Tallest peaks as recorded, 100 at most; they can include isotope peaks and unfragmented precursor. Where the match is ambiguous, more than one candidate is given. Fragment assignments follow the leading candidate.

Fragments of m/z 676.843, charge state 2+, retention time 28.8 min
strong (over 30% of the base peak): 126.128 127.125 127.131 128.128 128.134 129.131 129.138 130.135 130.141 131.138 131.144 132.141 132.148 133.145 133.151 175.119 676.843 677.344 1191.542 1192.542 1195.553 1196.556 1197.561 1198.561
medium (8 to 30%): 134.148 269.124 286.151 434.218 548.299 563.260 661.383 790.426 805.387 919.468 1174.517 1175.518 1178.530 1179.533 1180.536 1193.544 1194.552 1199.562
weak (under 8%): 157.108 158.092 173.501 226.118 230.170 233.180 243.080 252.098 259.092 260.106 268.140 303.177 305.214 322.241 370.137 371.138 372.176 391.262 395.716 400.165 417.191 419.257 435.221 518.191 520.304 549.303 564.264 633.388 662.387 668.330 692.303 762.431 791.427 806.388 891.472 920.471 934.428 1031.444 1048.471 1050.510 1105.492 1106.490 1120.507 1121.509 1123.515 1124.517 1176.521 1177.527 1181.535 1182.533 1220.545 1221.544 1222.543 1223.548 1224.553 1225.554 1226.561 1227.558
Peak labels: 126.13 reporter ion; 127.13 reporter ion; 127.13 reporter ion; 128.13 reporter ion; 128.13 reporter ion; 129.13 reporter ion; 129.14 reporter ion; 130.14 reporter ion; 130.14 reporter ion; 131.14 reporter ion; 131.14 reporter ion; 132.14 reporter ion; 132.15 reporter ion; 133.15 reporter ion; 133.15 reporter ion; 134.15 reporter ion; 157.11 y1-H2O; 158.09 y1-NH3; 175.12 y1; 286.15 y2-NH3; 303.18 y2; 305.21 tag ion; 372.18 int(ELE); 391.26 a1; 417.19 y3-NH3; 419.26 b1; 434.22 y3; 435.22 y3 iso1; 518.19 int(EEMQ); 520.30 a2; 548.30 b2; 549.30 b2 iso1; 563.26 y4; 564.26 y4 iso1; 633.39 a3; 661.38 b3; 662.39 b3 iso1; 668.33 precursor-NH3^2+; 676.84 precursor^2+; 677.34 precursor^2+ iso1; 692.30 y5; 762.43 a4; 790.43 b4; 791.43 b4 iso1; 805.39 y6; 806.39 y6 iso1; 891.47 a5; 919.47 b5; 920.47 b5 iso1; 934.43 y7; 1050.51 b6
Matches:
1) (+304.21)-NELEEMQR (99%)
Mods: a TMTpro tag on the N-terminus; Formula: C49[13C]7H94N14[15N]2O20S; Share of listed intensity explained: 68%; Backbone bonds with an ion: 7 of 7; Measured neutral mass: 1351.671 Da; Order not shown by the fragments: none

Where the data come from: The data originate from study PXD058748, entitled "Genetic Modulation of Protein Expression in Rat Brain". The sample material stems from Rattus norvegicus. Experimental condition: material: whole brain. The digesting enzyme was trypsin. The instrument was Orbitrap Fusion, and the fragmentation method was HCD.